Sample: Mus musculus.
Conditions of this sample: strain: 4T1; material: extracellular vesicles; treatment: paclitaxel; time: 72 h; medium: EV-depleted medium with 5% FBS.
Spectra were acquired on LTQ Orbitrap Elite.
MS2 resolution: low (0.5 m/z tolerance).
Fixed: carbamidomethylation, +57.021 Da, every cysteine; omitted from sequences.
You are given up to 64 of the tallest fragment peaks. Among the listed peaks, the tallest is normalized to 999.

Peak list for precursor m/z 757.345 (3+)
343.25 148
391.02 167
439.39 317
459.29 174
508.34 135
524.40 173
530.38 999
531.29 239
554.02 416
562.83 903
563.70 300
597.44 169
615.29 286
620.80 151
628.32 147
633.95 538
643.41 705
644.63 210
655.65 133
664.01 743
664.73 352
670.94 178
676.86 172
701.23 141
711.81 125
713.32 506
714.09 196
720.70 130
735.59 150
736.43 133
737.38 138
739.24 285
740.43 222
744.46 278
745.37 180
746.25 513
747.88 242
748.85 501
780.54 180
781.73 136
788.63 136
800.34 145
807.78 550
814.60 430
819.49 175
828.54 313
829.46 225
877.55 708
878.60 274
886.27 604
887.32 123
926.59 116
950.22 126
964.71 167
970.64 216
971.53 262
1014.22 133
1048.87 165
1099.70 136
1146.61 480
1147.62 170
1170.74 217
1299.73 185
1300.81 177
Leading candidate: [-17.0265]-QMEKDETVSDCSPHIANIGR
Certainty: 99%
Other candidates: none
Formula: C92H148N28O35S2; Calculated mass: 2269.0103 Da; Bonds covered: 15 of 19; Protein: F-actin-capping protein subunit beta (Capzb, P47757); Location: 196-215; Protein's organism: Mus musculus; Observed mass: 2269.013 Da; Residues the ladder does not order: S9-D10, N17-R20
Matched peaks: 530.38 (y5), 562.83 (y10++), 664.01 (y12++), 877.55 (y8), 643.41 (y6), 886.27 (y16++), 633.95 (y17+++), 746.25 (b13++), 713.32 (y13++), 1146.61 (b10), 814.60 (b14++), 439.39 (y8++), 828.54 (y15++), 615.29 (b5), 744.46 (b6), 878.60 (y8 13C), 531.29 (y5 13C), 780.54 (y7), 819.49 (y15-H2O++), 459.29 (y4), 676.86 (y18+++), 1147.62 (b10 13C), 964.71 (y9), 391.02 (y7++), 720.70 (y19+++), 950.22 (y17++)